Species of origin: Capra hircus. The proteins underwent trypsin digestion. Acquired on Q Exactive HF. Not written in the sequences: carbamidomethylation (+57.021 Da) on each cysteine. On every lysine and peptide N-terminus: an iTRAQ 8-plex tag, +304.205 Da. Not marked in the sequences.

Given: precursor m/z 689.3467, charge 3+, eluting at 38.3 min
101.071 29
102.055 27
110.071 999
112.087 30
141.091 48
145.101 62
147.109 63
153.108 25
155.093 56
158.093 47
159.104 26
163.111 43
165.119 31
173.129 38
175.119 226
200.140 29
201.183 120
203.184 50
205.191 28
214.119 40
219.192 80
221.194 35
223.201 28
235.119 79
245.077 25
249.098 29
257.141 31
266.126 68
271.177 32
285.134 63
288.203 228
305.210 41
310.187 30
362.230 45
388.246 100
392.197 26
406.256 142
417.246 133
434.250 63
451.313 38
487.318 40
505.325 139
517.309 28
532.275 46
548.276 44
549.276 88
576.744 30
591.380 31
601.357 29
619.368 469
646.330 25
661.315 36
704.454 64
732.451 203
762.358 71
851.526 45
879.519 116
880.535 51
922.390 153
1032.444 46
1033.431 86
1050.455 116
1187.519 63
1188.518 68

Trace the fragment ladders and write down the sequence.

The 3+ precursor ion, m/z 689.3467, has neutral mass 2065.018 Da.

Series: y; read from: C-terminus; start: water plus a proton (19.018):
y1 175.119: +156.101 = R
y2 288.203: +113.084 = L/I
y3 417.246: +129.043 = E
y4 532.275: +115.029 = D
y5 661.315: +129.040 = E
y6 762.358: +101.043 = T
y7 922.390: +160.032 = C(+57.02)
y8 1050.455: +128.065 = Q
y9 1187.519: +137.064 = H
From the last y ion to the whole peptide (MH+): 878.51 = unidentified residues

Here is the b series, read from the N-terminus and starting from a proton (1.007):
b1 406.256: +405.249 = T with the terminal +304.21
b2 505.325: +99.069 = V
b3 619.368: +114.043 = N
b4 732.451: +113.083 = L/I
b5 879.519: +147.068 = F

Peptide: TVNLFHQCTEDEIR | calculated mass: 2065.021 Da. Note that the steps do not separate L from I.

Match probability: 99%
Explained peaks: 101.071 (Q immonium); 102.055 (E immonium); 110.071 (H immonium); 112.087 (R-NH3 immonium); 158.093 (y1-NH3); 175.119 (y1); 214.119 (int(VN)); 245.077 (int(ED)); 257.141 (int(FH-CO)); 266.126 (int(HQ)); 271.177 (y2-NH3); 285.134 (int(FH)); 288.203 (y2); 305.210 (whole tag); 406.256 (b1); 417.246 (y3); 487.318 (b2-H2O); 505.325 (b2); 532.275 (y4); 591.380 (a3); 601.357 (b3-H2O); 619.368 (b3); 661.315 (y5); 732.451 (b4); 762.358 (y6); 851.526 (a5); 879.519 (b5); 922.390 (y7); 1032.444 (y8-H2O); 1033.431 (y8-NH3); 1050.455 (y8); 1187.519 (y9); 1188.518 (y9 M+1)